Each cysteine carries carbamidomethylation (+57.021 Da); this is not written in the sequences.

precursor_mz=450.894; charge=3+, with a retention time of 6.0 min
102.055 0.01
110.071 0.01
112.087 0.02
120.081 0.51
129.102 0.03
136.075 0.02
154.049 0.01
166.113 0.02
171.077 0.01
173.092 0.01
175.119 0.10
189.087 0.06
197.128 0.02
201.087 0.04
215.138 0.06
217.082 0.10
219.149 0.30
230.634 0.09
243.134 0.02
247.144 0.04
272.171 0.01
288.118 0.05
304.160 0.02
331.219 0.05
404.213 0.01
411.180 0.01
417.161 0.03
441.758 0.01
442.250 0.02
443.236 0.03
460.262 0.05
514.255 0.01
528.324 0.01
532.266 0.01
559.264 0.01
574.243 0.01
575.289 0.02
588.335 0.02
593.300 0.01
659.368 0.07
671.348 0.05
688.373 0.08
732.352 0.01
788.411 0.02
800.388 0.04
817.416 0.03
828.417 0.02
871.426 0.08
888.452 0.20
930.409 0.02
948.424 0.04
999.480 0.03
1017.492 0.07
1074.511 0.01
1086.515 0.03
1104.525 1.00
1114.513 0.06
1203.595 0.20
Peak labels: 102.055 is Imm-E | 112.087 is Imm-R-NH3 | 120.081 is Imm-F | 166.113 is y2^2+ | 173.092 is int EA-CO | 175.119 is y1 | 189.087 is int SE-CO | 201.087 is int EA | 215.138 is int EL-CO | 217.082 is int SE | 219.149 is a2 | 230.634 is y3^2+ | 243.134 is int EL | 247.144 is b2 | 288.118 is int SEA | 331.219 is y2 | 417.161 is int SEAE | 442.250 is y3-H2O | 443.236 is y3-NH3 | 460.262 is y3 | 575.289 is y4 | 593.300 is y10-H2O^2+ | 671.348 is y5-NH3 | 688.373 is y5 | 800.388 is y6-NH3 | 817.416 is y6 | 871.426 is y7-NH3 | 888.452 is y7 | 999.480 is y8-H2O | 1017.492 is y8 | 1086.515 is y9-H2O | 1104.525 is y9 | 1203.595 is y10
Top hit: FVSEAELDERR
Conf.: 99%
Mods: none; Matched intensity: 87%; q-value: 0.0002; Order not fixed by the main ion series: none

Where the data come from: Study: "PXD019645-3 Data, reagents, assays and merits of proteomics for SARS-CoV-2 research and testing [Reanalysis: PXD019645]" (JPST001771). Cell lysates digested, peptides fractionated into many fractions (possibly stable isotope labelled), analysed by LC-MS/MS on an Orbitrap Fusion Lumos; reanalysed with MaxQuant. Proteins were cut into peptides with trypsin. Measurements were performed with Orbitrap Fusion Lumos as the instrument.